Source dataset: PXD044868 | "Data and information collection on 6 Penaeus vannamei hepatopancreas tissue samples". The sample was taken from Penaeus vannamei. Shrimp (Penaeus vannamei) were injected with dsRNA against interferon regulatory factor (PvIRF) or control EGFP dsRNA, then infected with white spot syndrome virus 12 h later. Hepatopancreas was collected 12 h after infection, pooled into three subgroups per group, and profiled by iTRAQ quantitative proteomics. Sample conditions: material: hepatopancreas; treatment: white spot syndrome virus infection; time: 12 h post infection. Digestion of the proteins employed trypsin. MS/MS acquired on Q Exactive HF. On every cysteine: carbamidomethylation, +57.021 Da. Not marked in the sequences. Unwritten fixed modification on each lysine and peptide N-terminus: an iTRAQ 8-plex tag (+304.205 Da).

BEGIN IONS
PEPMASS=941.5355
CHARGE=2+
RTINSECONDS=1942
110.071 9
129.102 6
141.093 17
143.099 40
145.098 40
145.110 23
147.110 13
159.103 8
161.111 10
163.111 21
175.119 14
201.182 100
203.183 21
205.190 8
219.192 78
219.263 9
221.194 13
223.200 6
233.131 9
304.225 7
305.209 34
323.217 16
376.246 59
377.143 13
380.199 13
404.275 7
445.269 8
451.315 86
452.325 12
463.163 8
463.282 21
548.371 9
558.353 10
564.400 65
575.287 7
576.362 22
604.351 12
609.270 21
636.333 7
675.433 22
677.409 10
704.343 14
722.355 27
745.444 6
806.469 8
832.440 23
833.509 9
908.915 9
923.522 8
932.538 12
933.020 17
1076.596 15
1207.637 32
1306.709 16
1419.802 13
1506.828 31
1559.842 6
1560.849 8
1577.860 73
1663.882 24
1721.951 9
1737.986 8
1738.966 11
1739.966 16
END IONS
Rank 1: ASLVMGGERPEK (99%)
Modified residues: only the fixed ones
Monoisotopic mass: 1881.0603 Da
Precursor mass error: -2.1 ppm
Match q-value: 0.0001
Organism: Penaeus vannamei
Stretches of unproven order: G6-E8, P10-E11
Labelled peaks: intact tag at 305.209 | b1 at 376.246 | b2-H2O at 445.269 | y1 at 451.315 | b2 at 463.282 | a3 at 548.371 | b3-H2O at 558.353 | b3 at 576.362 | b4 at 675.433 | y3 at 677.409 | b5 at 806.469 | y4 at 833.509 | p-H2O^2 at 932.538 | p-NH3^2 at 933.020 | y7 at 1076.596 | y8 at 1207.637 | y9 at 1306.709 | y10 at 1419.802 | y11 at 1506.828